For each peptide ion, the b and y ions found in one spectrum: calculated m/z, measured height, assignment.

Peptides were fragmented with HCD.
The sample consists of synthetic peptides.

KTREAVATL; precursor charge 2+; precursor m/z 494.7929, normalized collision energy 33
x:132.102 | y:37.3 | id:y1
x:230.150 | y:0.4 | id:b2
x:233.150 | y:77.4 | id:y2
x:258.150 | y:0.7 | id:b4²⁺
x:293.669 | y:4.5 | id:b5²⁺
x:304.187 | y:3.3 | id:y3
x:343.203 | y:16.5 | id:b6²⁺
x:378.722 | y:31.3 | id:b7²⁺
x:386.251 | y:3.5 | id:b3
x:429.246 | y:35.7 | id:b8²⁺
x:515.294 | y:2.9 | id:b4
x:586.331 | y:15.7 | id:b5
x:685.399 | y:58.8 | id:b6
x:756.436 | y:100.0 | id:b7
x:759.436 | y:6.8 | id:y7
x:857.484 | y:20.3 | id:b8
x:860.484 | y:12.8 | id:y8

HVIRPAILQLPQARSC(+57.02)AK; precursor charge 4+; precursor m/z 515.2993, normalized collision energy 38
x:147.113 | y:42.7 | id:y1
x:237.135 | y:31.9 | id:b2
x:253.664 | y:5.2 | id:b4²⁺
x:337.708 | y:15.4 | id:b6²⁺
x:378.181 | y:3.9 | id:y3
x:394.250 | y:29.6 | id:b7²⁺
x:450.793 | y:47.9 | id:b8²⁺
x:459.235 | y:49.7 | id:y8²⁺
x:465.213 | y:4.8 | id:y4
x:514.822 | y:60.8 | id:b9²⁺
x:571.364 | y:7.3 | id:b10²⁺
x:579.806 | y:5.0 | id:y10²⁺
x:608.021 | y:20.7 | id:y16³⁺
x:614.349 | y:4.3 | id:b16³⁺
x:621.314 | y:5.5 | id:y5
x:636.348 | y:7.4 | id:y11²⁺
x:641.044 | y:12.5 | id:y17³⁺
x:674.410 | y:5.2 | id:b6
x:692.351 | y:14.4 | id:y6
x:787.494 | y:23.6 | id:b7
x:820.409 | y:17.7 | id:y7
x:917.462 | y:100.0 | id:y8
x:1028.636 | y:16.4 | id:b9
x:1030.546 | y:10.9 | id:y9
x:1141.720 | y:4.3 | id:b10
x:1158.605 | y:4.5 | id:y10

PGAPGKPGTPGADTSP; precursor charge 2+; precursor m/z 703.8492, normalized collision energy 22
x:116.071 | y:10.8 | id:y1
x:155.081 | y:1.7 | id:b2
x:203.103 | y:11.3 | id:y2
x:226.119 | y:18.4 | id:b3
x:304.150 | y:2.3 | id:y3
x:419.177 | y:1.8 | id:y4
x:508.288 | y:22.4 | id:b6
x:552.278 | y:8.5 | id:b13²⁺
x:591.293 | y:35.3 | id:y13²⁺
x:602.801 | y:13.0 | id:b14²⁺
x:626.812 | y:6.9 | id:y14²⁺
x:644.289 | y:21.6 | id:y7
x:646.318 | y:100.0 | id:b15²⁺
x:655.323 | y:2.3 | id:y15²⁺
x:763.410 | y:20.9 | id:b9
x:899.411 | y:26.1 | id:y10
x:988.521 | y:3.0 | id:b12
x:1103.548 | y:7.9 | id:b13
x:1181.580 | y:12.3 | id:y13
x:1204.596 | y:9.7 | id:b14
x:1291.628 | y:7.0 | id:b15

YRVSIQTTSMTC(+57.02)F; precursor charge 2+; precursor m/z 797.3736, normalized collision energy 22
x:166.086 | y:2.6 | id:y1
x:320.172 | y:10.2 | id:b2
x:326.117 | y:100.0 | id:y2
x:419.240 | y:4.0 | id:b3
x:427.165 | y:56.0 | id:y3
x:558.205 | y:16.2 | id:y4
x:584.295 | y:3.4 | id:b10²⁺
x:619.356 | y:35.1 | id:b5
x:634.819 | y:22.0 | id:b11²⁺
x:645.237 | y:20.9 | id:y5
x:714.834 | y:41.3 | id:b12²⁺
x:746.285 | y:14.2 | id:y6
x:747.415 | y:39.6 | id:b6
x:847.332 | y:21.3 | id:y7
x:848.462 | y:20.5 | id:b7
x:949.510 | y:41.1 | id:b8
x:975.391 | y:18.8 | id:y8
x:1036.542 | y:26.4 | id:b9
x:1088.475 | y:4.3 | id:y9
x:1167.583 | y:63.9 | id:b10
x:1268.630 | y:70.8 | id:b11
x:1274.576 | y:4.1 | id:y11

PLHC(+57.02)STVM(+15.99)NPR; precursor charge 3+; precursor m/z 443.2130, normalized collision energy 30
x:136.589 | y:1.1 | id:y2²⁺
x:174.605 | y:1.3 | id:b3²⁺
x:175.119 | y:13.4 | id:y1
x:211.144 | y:3.5 | id:b2
x:254.620 | y:9.7 | id:b4²⁺
x:267.129 | y:3.6 | id:y4²⁺
x:272.172 | y:38.6 | id:y2
x:298.136 | y:12.2 | id:b5²⁺
x:316.663 | y:6.7 | id:y5²⁺
x:348.203 | y:18.2 | id:b3
x:348.660 | y:9.6 | id:b6²⁺
x:367.187 | y:1.1 | id:y6²⁺
x:386.215 | y:42.6 | id:y3
x:398.195 | y:1.8 | id:b7²⁺
x:471.712 | y:1.8 | id:b8²⁺
x:508.234 | y:12.4 | id:b4
x:533.250 | y:100.0 | id:y4
x:559.247 | y:4.7 | id:y9²⁺
x:577.260 | y:4.5 | id:b10²⁺
x:595.266 | y:8.6 | id:b5
x:615.790 | y:1.3 | id:y10²⁺
x:632.318 | y:28.7 | id:y5
x:696.313 | y:30.7 | id:b6
x:733.366 | y:9.3 | id:y6
x:795.382 | y:9.5 | id:b7
x:820.398 | y:4.9 | id:y7
x:942.417 | y:1.2 | id:b8
x:980.429 | y:3.6 | id:y8